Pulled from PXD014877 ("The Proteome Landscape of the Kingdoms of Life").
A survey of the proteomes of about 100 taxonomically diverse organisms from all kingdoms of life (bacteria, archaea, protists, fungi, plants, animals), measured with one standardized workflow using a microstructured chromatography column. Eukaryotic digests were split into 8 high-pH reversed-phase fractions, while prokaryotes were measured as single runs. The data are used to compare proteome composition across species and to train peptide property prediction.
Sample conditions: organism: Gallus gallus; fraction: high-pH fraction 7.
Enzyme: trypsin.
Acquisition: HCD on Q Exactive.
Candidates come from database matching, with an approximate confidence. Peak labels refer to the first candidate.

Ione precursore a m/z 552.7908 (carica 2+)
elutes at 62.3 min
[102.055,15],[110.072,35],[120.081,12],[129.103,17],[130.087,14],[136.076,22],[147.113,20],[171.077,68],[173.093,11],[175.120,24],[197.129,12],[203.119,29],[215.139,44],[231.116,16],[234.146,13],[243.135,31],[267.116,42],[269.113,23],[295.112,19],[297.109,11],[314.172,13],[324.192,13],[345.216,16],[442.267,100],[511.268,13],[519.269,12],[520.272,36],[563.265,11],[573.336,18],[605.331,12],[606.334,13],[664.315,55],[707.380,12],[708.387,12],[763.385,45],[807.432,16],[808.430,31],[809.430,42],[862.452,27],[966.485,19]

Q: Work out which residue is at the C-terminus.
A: K = lysine.

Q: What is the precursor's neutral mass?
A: 1103.567 Da = 2 × (m/z − 1.00728).

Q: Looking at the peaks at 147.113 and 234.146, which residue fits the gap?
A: Gap: 87.033 | Match: serine (S) | Residue mass: 87.032

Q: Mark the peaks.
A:
mz,ion
147.113,y1
234.146,y2
563.265,y5
664.315,y6
763.385,y7
862.452,y8
243.135,b2
129.103,y1-H2O
130.087,y1-NH3
324.192,b3-H2O
102.055,a1
215.139,a2

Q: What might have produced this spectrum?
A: ELVVTEAESK
Confidence: 99%

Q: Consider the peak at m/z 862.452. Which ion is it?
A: The ion y8 gives the peak at m/z 862.452; it corresponds to the last 8 residues (VVTEAESK), charge 1+.